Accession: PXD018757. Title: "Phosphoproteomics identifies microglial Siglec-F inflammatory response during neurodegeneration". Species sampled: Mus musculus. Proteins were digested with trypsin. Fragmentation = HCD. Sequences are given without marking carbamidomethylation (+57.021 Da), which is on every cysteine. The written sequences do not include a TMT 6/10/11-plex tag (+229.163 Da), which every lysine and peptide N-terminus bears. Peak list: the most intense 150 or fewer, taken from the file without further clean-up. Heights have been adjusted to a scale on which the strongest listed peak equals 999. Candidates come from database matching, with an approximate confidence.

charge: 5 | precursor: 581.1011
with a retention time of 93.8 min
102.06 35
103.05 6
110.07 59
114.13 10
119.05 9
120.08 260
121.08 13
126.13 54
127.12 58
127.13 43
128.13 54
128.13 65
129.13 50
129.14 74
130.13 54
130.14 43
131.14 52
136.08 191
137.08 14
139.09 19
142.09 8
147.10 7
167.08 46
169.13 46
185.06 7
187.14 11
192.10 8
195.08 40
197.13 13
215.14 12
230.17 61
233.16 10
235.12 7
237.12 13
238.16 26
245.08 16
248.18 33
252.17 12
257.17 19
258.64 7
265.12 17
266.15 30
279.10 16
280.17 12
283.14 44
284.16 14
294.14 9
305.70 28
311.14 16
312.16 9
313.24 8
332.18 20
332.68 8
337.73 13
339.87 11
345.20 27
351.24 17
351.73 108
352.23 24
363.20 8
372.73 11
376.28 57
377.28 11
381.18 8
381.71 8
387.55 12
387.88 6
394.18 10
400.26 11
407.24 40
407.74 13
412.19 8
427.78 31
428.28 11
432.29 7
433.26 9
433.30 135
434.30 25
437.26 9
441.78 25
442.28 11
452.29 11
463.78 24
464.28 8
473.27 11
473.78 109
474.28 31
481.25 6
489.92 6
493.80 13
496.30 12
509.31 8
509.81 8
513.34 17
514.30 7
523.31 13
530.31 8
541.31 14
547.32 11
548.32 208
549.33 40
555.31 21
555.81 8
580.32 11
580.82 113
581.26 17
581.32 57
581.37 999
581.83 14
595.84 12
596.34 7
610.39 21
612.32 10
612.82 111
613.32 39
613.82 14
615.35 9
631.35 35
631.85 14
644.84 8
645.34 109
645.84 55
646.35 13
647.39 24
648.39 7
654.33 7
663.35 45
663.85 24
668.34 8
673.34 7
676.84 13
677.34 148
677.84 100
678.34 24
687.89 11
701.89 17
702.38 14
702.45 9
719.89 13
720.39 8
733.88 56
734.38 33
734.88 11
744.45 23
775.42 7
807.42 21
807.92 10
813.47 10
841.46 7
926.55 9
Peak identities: 376.28: y1+ +K, 433.30: y2+ +G, 548.32: y3+ +D, 647.39: y4+ +V, 744.45: y5+ +P, 372.73: y5++, 345.20: b1+ +D, 702.45: b2+ +K, 351.73: b2++, 400.26: b3++ +P, 473.78: b4++ +M(+15.99), 555.31: b5++ +Y, 612.82: b6++ +D, 677.34: b7++ +E, 733.88: b8++ +I, 807.42: b9++ +F, 530.31: y3-H2O+, 266.15: y3-NH3++, 813.47: y6-H3PO4+, 407.24: y6-H3PO4++, 926.55: y7-H3PO4+, 463.78: y7-H3PO4++, 514.30: y8-H3PO4++, 595.84: y9-H3PO4++, 668.34: b7-H2O++, 169.13: int(PV-CO), 187.14: int(TL-CO), 197.13: int(PV), 215.14: int(TL), 237.12: int(YT-CO), 245.08: int(DE), 265.12: int(YT), 279.10: int(YD), 283.14: int(FY-CO), 311.14: int(FY), 312.16: int(PVD), 394.18: int(FYT-H2O), 412.19: int(FYT), 102.06: immonium E, 120.08: immonium F, 136.08: immonium Y, 230.17: whole tag, 126.13: reporter, 127.12: reporter, 127.13: reporter, 128.13: reporter, 128.13: reporter, 129.13: reporter, 129.14: reporter, 130.13: reporter, 130.14: reporter, 131.14: reporter, 121.08: immonium F 13C, 137.08: immonium Y 13C, 352.23: b2++ 13C, 377.28: y1+ 13C, 407.74: y6-H3PO4++ 13C, 434.30: y2+ 13C, 464.28: y7-H3PO4++ 13C, 474.28: b4++ 13C, 549.33: y3+ 13C, 555.81: b5++ 13C, 596.34: y9-H3PO4++ 13C, 613.32: b6++ 13C, 613.82: b6++ 13C2, 648.39: y4+ 13C, 677.84: b7++ 13C, 678.34: b7++ 13C2, 734.38: b8++ 13C, 734.88: b8++ 13C2, 807.92: b9++ 13C
Proposed peptides:
1. DKPM(+15.99)YDEIFYTLS(+79.97)PVDGK (prob. 0.99)
Modified residues: oxidation on M4 and phosphorylation on S13 | Mass error: +5.6 ppm | Matched intensity: 55% | Bonds covered: 14 of 17 | Source protein: EH domain-containing protein 3 (Ehd3, Q9QXY6) | Taxon: Mus musculus | Observed mass: 2900.469 Da | Order not fixed by the main ion series: Y10-S13